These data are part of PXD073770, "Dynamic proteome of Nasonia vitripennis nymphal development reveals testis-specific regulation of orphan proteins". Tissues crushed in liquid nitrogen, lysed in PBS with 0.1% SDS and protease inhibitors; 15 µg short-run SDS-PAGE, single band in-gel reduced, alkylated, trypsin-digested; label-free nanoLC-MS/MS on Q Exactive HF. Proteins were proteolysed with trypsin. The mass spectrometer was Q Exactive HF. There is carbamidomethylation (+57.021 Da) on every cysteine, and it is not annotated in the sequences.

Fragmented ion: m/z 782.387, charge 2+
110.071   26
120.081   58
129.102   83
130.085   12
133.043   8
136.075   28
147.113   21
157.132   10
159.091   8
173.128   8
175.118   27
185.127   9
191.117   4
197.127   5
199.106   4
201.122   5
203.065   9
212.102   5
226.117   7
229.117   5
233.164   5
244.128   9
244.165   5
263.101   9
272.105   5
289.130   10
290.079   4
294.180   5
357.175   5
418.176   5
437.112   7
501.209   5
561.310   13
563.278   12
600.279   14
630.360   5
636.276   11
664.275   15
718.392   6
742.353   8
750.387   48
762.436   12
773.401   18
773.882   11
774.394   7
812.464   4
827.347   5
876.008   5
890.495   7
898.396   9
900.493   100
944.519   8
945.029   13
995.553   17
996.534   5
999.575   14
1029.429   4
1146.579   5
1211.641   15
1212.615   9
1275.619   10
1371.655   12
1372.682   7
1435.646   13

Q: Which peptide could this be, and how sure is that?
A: KCEM(+15.99)VPIEWVTR
Confidence: confident

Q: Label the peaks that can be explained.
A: imm C(cam) at 133.043 | imm W at 159.091 | y1 at 175.118 | b2-NH3 at 272.105 | b2 at 289.130 | b3 at 418.176 | CEM(+15.99) internal at 437.112 | b4-CH4SO at 501.209 | y4 at 561.310 | b5-CH4SO at 600.279 | b10-NH3²⁺ at 636.276 | b5 at 664.275 | precursor-CH4SO²⁺ at 750.387 | precursor-NH3²⁺ at 773.882 | y7 at 900.493 | y8 at 999.575 | y9 at 1146.579 | y10-CH4SO at 1211.641 | y10 at 1275.619 | b11-H2O at 1371.655 | y11 at 1435.646

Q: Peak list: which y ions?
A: y1, y4, y7, y8, y9, y10 and y11.